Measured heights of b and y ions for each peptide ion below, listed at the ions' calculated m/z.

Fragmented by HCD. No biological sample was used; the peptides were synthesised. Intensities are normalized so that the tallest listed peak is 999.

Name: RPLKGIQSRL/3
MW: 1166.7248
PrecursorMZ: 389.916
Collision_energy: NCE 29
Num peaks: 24
132.102 12 y1
248.174 5 b4^2
252.150 25 y4^2
254.161 130 b2
276.684 100 b5^2
288.203 18 y2
308.692 29 y5^2
333.227 70 b6^2
367.245 284 b3
375.235 325 y3
397.256 13 b7^2
401.251 69 y7^2
440.772 7 b8^2
457.793 16 y8^2
495.340 313 b4
503.294 999 y4
506.319 126 y9^2
552.362 242 b5
616.378 107 y5
665.446 23 b6
673.399 403 y6
801.494 50 y7
914.578 16 y8
1011.631 19 y9

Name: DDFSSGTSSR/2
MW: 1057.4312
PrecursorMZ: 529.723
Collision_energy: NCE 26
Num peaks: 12
175.119 12 y1
231.061 283 b2
262.151 27 y2
349.183 65 y3
378.130 206 b3
414.696 129 y8^2
450.231 70 y4
465.162 90 b4
507.252 418 y5
594.284 739 y6
681.316 999 y7
828.385 257 y8

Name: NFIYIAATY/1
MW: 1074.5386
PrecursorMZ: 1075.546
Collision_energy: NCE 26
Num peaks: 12
182.081 9 y1
262.119 276 b2
283.129 46 y2
354.166 24 y3
375.203 981 b3
538.266 999 b4
651.350 443 b5
701.350 81 y6
722.387 390 b6
793.424 244 b7
814.435 18 y7
894.472 181 b8

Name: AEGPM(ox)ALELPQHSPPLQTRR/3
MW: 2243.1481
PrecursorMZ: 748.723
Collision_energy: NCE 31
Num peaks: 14
175.119 251 y1
201.087 244 b2
434.262 169 y7^2
477.778 120 y8^2
546.307 45 y9^2
573.234 48 b6
658.863 748 y11^2
715.405 487 y12^2
779.926 845 y13^2
836.468 919 y14^2
871.987 999 y15^2
945.504 250 y16^2
1022.541 341 y18^2
1377.647 54 b13

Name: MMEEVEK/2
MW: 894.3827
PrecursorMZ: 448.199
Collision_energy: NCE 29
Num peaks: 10
147.113 155 y1
263.088 122 b2
276.155 243 y2
375.224 204 y3
382.678 27 y6^2
392.131 23 b3
504.266 179 y4
521.173 22 b4
633.309 819 y5
764.349 999 y6

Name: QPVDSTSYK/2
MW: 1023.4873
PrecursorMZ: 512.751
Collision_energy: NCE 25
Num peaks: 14
147.113 139 y1
226.119 4 b2
310.176 113 y2
325.187 9 b3
397.208 155 y3
400.195 260 y7^2
440.214 3 b4
448.722 83 y8^2
498.256 236 y4
585.288 451 y5
700.315 999 y6
799.383 379 y7
878.389 13 b8
896.436 15 y8

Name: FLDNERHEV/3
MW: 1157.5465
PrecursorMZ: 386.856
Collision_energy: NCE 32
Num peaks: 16
118.086 257 y1
247.129 37 y2
261.160 40 b2
270.648 24 y4^2
335.169 50 y5^2
384.188 268 y3
392.191 463 y6^2
449.704 719 y7^2
456.720 291 b7^2
506.246 471 y8^2
540.289 352 y4
669.331 333 y5
775.373 57 b6
783.374 706 y6
898.401 999 y7
912.432 102 b7

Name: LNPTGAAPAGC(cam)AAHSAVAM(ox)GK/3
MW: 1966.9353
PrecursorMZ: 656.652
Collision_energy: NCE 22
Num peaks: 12
228.134 263 b2
426.235 25 b4
483.256 7 b5
554.293 25 b6
625.330 42 b7
645.306 32 b14^2
672.313 398 y14^2
707.832 201 y15^2
743.350 96 y16^2
771.861 373 y17^2
822.385 142 y18^2
870.911 999 y19^2